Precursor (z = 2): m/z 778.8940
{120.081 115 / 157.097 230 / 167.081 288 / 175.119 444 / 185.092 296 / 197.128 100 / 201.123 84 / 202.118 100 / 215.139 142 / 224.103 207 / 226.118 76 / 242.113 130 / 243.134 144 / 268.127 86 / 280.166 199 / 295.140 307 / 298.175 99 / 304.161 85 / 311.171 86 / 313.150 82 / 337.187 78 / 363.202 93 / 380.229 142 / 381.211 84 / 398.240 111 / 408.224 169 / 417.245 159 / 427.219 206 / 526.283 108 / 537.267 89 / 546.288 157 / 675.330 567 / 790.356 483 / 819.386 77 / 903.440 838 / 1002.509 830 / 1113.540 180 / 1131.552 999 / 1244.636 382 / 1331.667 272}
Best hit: AGPSLEVIDEEIER
Est. probability: 99%
Competing matches: none close
Modifications: none | Monoisotopic mass: 1555.7730 Da | Mass error: +0.3 ppm | Intensity explained: 89% | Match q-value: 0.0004 | Precursor neutral mass: 1555.773 Da
Labelled peaks: 157.097 internal PS-CO; 167.081 internal PS-H2O; 175.119 y1; 185.092 internal PS; 201.123 internal SL; 215.139 internal LE-CO; 224.103 internal GPS-H2O; 226.118 b3; 242.113 internal GPS; 243.134 internal LE; 280.166 internal PSL-H2O; 295.140 b4-H2O; 298.175 internal PSL; 304.161 y2; 313.150 b4; 408.224 b5-H2O; 417.245 y3; 427.219 internal PSLE; 526.283 internal PSLEV; 537.267 b6-H2O; 546.288 y4; 675.330 y5; 790.356 y6; 903.440 y7; 1002.509 y8; 1113.540 y9-H2O; 1131.552 y9; 1244.636 y10; 1331.667 y11

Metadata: Species in the dataset: Spodoptera frugiperda and Trichoplusia ni. Enzyme: trypsin. Charge deconvolution was applied to those fragments whose charge was readable.